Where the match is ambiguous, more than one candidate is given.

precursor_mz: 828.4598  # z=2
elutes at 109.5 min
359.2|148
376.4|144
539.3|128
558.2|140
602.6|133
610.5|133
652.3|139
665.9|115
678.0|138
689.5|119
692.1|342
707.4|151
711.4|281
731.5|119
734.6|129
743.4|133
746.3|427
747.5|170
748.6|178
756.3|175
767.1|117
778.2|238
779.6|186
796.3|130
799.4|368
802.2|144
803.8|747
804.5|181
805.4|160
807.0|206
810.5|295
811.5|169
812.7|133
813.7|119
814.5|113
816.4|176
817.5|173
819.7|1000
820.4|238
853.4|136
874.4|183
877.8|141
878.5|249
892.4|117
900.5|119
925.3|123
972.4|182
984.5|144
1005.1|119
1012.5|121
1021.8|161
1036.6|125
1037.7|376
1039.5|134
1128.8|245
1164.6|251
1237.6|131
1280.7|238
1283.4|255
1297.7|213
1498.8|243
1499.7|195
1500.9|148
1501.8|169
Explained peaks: 376.4 = y1 | 731.5 = y4 | 878.5 = y5 | 1036.6 = y7 | 1297.7 = y10 | 359.2 = b1 | 707.4 = b5 | 778.2 = b6 | 925.3 = b7 | 1039.5 = b8 | 1280.7 = b10 | 819.7 = precursor-H2O(2+)
Sequence: (tmt)-EGGFSAFNQLK(tmt) (confidence 0.99)
Modifications: a TMT 6/10/11-plex tag on the N-terminus and a TMT 6/10/11-plex tag on K11
Precursor mass error: -2.1 ppm
Share of listed intensity explained: 22%
Backbone bonds with an ion: 7 of 10
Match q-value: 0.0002
Species: Homo sapiens
Stretches of unproven order: G2-F4, Q9-L10

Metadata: Sample organism: Homo sapiens. Digest: trypsin. Which instrument and fragmentation? Orbitrap Fusion Lumos and CID. MS2 resolution: low (0.5 m/z tolerance).